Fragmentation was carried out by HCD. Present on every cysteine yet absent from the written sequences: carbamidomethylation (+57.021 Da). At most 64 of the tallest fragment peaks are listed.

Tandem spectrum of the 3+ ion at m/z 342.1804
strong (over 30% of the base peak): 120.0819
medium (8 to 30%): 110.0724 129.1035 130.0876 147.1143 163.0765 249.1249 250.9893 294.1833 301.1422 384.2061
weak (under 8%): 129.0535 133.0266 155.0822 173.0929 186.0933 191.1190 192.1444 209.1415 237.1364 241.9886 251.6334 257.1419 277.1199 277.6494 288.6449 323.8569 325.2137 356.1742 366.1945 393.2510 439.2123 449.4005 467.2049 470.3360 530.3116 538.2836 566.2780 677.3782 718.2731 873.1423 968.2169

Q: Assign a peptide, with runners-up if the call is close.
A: FEAFHVFK
Conf.: firm, 99%

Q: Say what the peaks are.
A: 110.0724: Imm-H, 120.0819: Imm-F, 129.1035: y1-18, 130.0876: y1-17, 147.1143: y1, 209.1415: int HV-28, 237.1364: int HV, 249.1249: a2, 277.1199: b2, 294.1833: y2, 356.1742: int AFH, 366.1945: y6-17^2, 384.2061: int FHV, 393.2510: y3, 530.3116: y4, 677.3782: y5

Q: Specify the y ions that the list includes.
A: y1, y2, y3, y4 and y5.

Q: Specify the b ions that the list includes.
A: b2.

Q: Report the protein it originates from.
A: Calcium-binding protein 39-like (CAB39L, Q9H9S4), residues 271 to 278 (other genes whose proteins hold it: 1).